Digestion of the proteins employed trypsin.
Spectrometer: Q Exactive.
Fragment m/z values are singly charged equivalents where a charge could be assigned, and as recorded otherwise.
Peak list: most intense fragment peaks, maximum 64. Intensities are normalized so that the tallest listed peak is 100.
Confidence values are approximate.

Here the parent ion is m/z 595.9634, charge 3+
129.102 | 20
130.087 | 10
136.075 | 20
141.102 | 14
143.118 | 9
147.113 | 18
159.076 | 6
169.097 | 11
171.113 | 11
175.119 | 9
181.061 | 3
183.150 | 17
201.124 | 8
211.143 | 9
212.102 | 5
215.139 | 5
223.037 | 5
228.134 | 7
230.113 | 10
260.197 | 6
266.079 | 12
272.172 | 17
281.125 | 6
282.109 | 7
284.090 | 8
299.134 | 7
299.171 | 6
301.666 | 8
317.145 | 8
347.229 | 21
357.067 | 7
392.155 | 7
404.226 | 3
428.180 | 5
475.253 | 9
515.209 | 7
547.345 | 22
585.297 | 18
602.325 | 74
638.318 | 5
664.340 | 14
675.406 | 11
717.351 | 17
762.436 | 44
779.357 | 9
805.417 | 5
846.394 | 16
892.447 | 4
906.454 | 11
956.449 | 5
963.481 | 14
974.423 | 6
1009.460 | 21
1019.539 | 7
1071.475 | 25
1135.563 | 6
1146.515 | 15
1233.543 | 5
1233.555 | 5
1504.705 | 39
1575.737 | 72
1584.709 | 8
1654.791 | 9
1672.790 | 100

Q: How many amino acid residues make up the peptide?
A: Length: 17 residues.

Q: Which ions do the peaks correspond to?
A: 175.119 is y1, 404.226 is y4, 602.325 is y6, 301.666 is y6++, 717.351 is y7, 846.394 is y8, 1009.460 is y9, 1146.515 is y10, 1233.555 is y11, 1504.705 is y14, 1575.737 is y15, 1672.790 is y16, 211.143 is b2, 585.297 is y6-NH3, 1654.791 is y16-H2O, 183.150 is a2, 141.102 is int PA-CO, 159.076 is int GT, 169.097 is int PA, 201.124 is int LS, 212.102 is int AGT-H2O, 215.139 is int TL, 230.113 is int AGT, 136.075 is immonium Y

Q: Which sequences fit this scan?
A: LPAGTLSHYEDPTATGR - 99%